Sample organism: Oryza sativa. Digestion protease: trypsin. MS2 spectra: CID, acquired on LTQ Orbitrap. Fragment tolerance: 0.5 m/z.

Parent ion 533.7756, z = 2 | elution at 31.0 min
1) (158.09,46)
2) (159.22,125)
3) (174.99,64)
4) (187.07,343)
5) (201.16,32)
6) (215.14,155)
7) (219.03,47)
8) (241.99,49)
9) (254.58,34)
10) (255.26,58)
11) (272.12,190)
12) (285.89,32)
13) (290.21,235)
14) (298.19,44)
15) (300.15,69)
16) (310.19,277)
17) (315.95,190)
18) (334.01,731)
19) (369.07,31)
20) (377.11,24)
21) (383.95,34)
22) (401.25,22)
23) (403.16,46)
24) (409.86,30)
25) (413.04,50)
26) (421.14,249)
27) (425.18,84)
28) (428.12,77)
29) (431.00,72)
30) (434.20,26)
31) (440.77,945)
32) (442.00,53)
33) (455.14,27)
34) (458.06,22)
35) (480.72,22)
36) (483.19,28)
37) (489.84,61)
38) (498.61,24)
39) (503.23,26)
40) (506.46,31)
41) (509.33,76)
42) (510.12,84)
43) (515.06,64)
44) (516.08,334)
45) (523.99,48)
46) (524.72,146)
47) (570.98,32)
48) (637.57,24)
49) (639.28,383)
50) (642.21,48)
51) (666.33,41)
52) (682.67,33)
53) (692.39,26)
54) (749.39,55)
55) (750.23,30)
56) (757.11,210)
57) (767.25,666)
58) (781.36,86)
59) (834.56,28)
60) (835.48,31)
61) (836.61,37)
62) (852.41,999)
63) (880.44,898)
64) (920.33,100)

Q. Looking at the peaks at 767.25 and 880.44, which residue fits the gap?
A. The distance between the peaks is 113.19, which fits the residue mass of leucine or isoleucine (L/I), 113.08.

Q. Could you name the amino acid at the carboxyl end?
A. That is lysine (K).

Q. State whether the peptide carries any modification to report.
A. None.

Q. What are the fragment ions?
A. {"310.19": "y2 +YK", "425.18": "y3 +D", "639.28": "y5 +VD", "767.25": "y6 +Q", "880.44": "y7 +I", "440.77": "y7++", "187.07": "b2 +SV", "300.15": "b3 +I", "428.12": "b4 +Q", "642.21": "b6 +VD", "920.33": "b8 +DY", "749.39": "y6-H2O", "509.33": "b5-H2O", "159.22": "a2", "272.12": "a3", "524.72": "precursor-H2O++"}

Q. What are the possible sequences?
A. SVIQVDDYK [almost certain, 99%]

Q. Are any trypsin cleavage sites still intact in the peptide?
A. None were missed.

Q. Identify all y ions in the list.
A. y2, y3, y5, y6 and y7.

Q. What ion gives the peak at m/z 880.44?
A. m/z 880.44: y7, the last 7 residues (IQVDDYK), charge 1+.

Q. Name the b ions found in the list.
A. b2, b3, b4, b6 and b8.